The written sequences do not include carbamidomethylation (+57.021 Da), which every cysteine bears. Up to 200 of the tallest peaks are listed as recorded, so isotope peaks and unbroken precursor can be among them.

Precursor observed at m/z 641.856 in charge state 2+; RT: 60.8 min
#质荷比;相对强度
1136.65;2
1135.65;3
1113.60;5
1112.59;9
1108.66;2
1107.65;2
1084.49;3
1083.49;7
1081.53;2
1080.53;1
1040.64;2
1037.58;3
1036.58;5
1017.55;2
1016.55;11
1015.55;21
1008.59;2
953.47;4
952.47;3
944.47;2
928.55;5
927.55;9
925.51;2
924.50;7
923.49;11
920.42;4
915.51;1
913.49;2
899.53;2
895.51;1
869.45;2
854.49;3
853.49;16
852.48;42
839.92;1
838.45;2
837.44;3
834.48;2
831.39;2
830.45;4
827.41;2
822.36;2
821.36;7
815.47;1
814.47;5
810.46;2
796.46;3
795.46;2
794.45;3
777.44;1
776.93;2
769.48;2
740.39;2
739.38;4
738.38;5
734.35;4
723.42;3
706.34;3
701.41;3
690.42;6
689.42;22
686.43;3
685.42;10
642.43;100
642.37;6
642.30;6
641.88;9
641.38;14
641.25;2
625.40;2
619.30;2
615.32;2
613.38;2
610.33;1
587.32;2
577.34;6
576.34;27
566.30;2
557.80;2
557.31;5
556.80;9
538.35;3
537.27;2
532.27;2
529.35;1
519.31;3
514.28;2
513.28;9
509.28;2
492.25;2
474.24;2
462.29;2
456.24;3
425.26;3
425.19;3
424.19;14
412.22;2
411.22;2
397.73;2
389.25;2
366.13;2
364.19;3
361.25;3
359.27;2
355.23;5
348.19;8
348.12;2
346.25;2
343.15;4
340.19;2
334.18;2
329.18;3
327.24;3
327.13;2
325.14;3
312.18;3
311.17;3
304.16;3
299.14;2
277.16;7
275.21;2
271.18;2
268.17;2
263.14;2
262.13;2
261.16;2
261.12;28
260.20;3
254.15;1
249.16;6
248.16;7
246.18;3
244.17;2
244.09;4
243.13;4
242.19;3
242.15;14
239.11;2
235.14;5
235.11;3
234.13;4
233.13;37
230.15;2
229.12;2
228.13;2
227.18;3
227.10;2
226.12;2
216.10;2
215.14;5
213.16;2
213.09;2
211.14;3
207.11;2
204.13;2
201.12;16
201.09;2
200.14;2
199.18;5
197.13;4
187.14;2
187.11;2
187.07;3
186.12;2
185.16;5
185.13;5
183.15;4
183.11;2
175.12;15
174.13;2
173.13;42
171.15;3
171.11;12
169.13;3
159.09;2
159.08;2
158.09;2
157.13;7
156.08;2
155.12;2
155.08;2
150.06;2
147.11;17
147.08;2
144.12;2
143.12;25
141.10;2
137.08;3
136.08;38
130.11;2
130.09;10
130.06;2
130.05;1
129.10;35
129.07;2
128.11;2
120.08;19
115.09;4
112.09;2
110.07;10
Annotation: 129.10 = y(1)-H2O | 130.09 = y(1)-NH3 | 136.08 = immonium Y | 137.08 = immonium Y isotope | 143.12 = a(2) | 144.12 = a(2) isotope | 147.11 = y(1) | 171.11 = b(2) | 216.10 = internal GGT | 228.13 = internal IGG | 230.15 = y(2)-H2O | 248.16 = y(2) | 268.17 = b(3) | 329.18 = internal IGGT | 334.18 = internal YIG | 361.25 = y(3) | 424.19 = internal PYY | 425.19 = internal PYY isotope | 462.29 = y(4) | 519.31 = y(5) | 537.27 = internal LPYY | 556.80 = y(10)++ | 557.31 = y(10)++ isotope | 557.80 = y(10)++ 2nd isotope | 576.34 = y(6) | 577.34 = y(6) isotope | 689.42 = y(7) | 690.42 = y(7) isotope | 834.48 = y(8)-H2O | 852.48 = y(8) | 853.49 = y(8) isotope | 854.49 = y(8) 2nd isotope | 1015.55 = y(9) | 1016.55 = y(9) isotope | 1017.55 = y(9) 2nd isotope | 1112.59 = y(10) | 1113.60 = y(10) isotope
Proposed sequence: GLPYYIGGTITK (confidence 0.99)
Modifications: none
Formula: C61H95N13O17
Calculated mass: 1281.6969 Da
Intensity explained: 33%
Cleavages seen: 10 of 11
Neutral mass: 1281.697 Da
Termini: one end was not made by the enzyme
Order not fixed by the main ion series: G1-L2

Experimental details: Cleavage enzyme: trypsin. The instrument was Orbitrap Exploris 480, and the fragmentation method was HCD.